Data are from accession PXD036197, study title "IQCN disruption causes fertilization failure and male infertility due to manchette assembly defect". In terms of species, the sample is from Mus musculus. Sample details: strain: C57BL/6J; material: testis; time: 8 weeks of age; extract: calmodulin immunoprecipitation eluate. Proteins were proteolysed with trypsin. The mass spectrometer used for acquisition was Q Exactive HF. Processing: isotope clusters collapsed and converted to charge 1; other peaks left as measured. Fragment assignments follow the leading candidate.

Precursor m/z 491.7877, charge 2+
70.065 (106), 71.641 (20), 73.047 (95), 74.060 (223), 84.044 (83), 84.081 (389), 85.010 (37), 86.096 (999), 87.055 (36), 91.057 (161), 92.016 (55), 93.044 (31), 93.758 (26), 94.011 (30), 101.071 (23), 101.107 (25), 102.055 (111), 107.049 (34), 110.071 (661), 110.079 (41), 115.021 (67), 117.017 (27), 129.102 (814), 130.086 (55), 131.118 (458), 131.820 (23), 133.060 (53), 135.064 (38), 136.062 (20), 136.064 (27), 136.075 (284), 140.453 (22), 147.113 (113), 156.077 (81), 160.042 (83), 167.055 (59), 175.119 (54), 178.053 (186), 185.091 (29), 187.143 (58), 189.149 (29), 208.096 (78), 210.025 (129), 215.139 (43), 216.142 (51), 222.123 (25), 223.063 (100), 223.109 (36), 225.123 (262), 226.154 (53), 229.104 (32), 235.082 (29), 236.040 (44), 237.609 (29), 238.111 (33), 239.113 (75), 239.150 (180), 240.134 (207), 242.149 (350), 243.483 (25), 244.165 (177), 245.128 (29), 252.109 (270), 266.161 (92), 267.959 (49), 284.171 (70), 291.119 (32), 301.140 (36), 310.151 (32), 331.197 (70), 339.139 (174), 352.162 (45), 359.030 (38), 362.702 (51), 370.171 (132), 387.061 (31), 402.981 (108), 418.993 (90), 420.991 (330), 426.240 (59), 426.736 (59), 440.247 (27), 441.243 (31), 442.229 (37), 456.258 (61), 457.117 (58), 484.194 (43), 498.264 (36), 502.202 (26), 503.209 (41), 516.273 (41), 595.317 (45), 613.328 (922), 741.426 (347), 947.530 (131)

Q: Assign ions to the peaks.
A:
mz,ion
70.065,immonium P
84.044,immonium Q-NH3
84.081,immonium K-NH3
86.096,immonium L/I
101.071,immonium Q
101.107,immonium K
129.102,y1-H2O
130.086,y1-NH3
147.113,y1
225.123,b2-NH3
226.154,y2-H2O
242.149,b2
244.165,y2
331.197,y3
362.702,y7-NH3++
370.171,internal PGQS
426.240,y8-H2O++
426.736,y8-NH3++
441.243,y4-H2O
442.229,y4-NH3
498.264,y5-H2O
516.273,y5
595.317,y6-H2O
613.328,y6
741.426,y7

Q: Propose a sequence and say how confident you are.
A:
#1 LQKPGQSPK | confident

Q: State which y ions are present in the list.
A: y1, y2, y3, y5, y6 and y7.

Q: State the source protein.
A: B9-scFv (Igh-V7183, A2NN81), residues 199 to 207 (other genes whose proteins hold it: 19).

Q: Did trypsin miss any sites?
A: Count: 0.

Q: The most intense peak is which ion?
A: It is immonium L/I at m/z 86.096: the immonium ion of leucine or isoleucine.